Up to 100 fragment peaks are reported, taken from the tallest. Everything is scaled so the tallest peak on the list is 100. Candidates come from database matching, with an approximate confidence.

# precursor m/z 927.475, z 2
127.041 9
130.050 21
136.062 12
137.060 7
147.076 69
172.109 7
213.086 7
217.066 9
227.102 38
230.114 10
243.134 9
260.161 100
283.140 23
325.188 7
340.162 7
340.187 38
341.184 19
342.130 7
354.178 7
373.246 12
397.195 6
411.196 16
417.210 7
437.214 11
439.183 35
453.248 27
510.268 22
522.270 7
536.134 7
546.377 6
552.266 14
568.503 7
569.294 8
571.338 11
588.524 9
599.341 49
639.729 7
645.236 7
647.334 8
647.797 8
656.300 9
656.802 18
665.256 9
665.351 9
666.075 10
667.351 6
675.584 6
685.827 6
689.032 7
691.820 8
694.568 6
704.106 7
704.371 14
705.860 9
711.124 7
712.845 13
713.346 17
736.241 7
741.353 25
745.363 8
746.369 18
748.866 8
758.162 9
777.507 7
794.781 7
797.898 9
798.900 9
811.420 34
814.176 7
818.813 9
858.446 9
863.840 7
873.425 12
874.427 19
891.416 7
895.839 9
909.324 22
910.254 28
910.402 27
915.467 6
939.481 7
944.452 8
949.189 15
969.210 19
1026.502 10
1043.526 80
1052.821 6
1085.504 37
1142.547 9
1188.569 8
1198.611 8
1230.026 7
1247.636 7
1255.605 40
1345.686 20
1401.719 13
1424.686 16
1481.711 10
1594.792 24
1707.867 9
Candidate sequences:
1) AVPGQGPPPGGQPDPELLQ: 0.99
Mods: none; Chemical formula: C82H128N22O27; Monoisotopic mass: 1852.9319 Da; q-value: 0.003; Protein: Chondroitin sulfate proteoglycan 4 (CSPG4, Q6UVK1); Location: 2288-2306; Taxon: Homo sapiens; Order taken from the database: A1-G4, P9-G10, P13-D14, P15-E16
Explained peaks: 260.161: y2, 1043.526: b12, 147.076: y1, 599.341: y5, 1255.605: b14, 340.187: internal PEL, 439.183: internal PDPE, 811.420: y7, 453.248: b5, 1594.792: b17, 283.140: internal PGQ, 510.268: b6, 130.050: y1-NH3, 704.371: b8, 552.266: internal PDPEL, 1401.719: y14, 373.246: y3, 437.214: internal PGQGP, 1481.711: b16, 1026.502: b12-NH3, 858.446: b10, 1707.867: b18, 665.351: internal PDPELL, 243.134: y2-NH3, 325.188: b4, 340.162: internal PGQG, 1247.636: y12, 342.130: internal DPE, 939.481: y8, 915.467: b11

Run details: The sample originates from Homo sapiens. Conditions of this sample: strain: A375; material: melanoma cells; genotype: wild type; extract: MHC class I immunopeptides (mild acid elution); method: Orbitrap Astral, data dependent acquisition. The experiment did not involve protease digestion of the sample. Note that fragmentation was by HCD.